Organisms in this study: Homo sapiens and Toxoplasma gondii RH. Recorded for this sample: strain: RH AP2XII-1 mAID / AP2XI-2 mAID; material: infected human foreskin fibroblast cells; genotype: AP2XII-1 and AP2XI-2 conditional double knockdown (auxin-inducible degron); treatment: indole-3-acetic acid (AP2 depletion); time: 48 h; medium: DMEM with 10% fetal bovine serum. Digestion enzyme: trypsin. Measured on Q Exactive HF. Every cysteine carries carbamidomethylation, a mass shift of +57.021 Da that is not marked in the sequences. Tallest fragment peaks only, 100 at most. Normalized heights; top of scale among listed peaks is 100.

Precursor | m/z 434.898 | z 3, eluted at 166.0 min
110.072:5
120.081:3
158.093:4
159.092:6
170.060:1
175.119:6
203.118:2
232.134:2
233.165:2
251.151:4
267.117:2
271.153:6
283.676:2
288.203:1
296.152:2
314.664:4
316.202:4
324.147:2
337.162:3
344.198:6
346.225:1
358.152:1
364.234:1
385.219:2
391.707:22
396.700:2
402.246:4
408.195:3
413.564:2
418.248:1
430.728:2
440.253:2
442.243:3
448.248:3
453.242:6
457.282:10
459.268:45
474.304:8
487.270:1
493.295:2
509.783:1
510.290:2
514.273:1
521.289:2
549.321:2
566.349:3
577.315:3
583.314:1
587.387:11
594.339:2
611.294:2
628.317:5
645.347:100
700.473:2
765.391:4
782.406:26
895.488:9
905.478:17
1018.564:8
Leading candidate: M[Oxidation]FLLHWGNLR, 0.99
Elemental formula: C61H91N17O13S; Matched intensity: 73%; Backbone bonds with an ion: 7 of 9; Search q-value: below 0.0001; Residues the ladder does not order: M1-L3
Assigned peaks:
110.072  immonium H
120.081  immonium F
158.093  y1-NH3+
159.092  immonium W
175.119  y1+
251.151  internal LH
267.117  a2+
288.203  y2+
296.152  internal HW-CO
314.664  y5-NH3++
324.147  internal HW
344.198  b3-CH4SO+
358.152  internal WGN
364.234  internal LLH
385.219  y3-NH3+
391.707  y6++
402.246  y3+
408.195  b3+
413.564  precursor-CH4SO+++
442.243  y4-NH3+
448.248  y7++
457.282  b4-CH4SO+
459.268  y4+
594.339  b5-CH4SO+
628.317  y5-NH3+
645.347  y5+
782.406  y6+
895.488  y7+